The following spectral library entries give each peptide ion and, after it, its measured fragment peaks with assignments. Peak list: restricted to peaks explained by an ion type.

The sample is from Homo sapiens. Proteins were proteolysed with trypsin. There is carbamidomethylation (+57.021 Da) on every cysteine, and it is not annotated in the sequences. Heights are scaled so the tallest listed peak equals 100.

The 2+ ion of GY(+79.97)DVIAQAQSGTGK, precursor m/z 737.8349
* 416.085: 46 b3+
* 431.221: 6 y5-H2O+
* 449.239: 22 y5+
* 515.156: 48 b4+
* 577.295: 9 y6+
* 600.243: 15 a5+
* 628.236: 35 b5+
* 648.333: 38 y7+
* 671.277: 7 a6+
* 699.275: 37 b6+
* 728.826: 6 prec-H2O++
* 759.374: 5 y8-NH3+
* 776.393: 8 y8+
* 847.425: 100 y9+
* 898.371: 6 b8+
* 960.508: 37 y10+
* 1059.578: 6 y11+
* 1170.490: 5 b11+
* 1474.664: 48 prec+
Reliability: 99%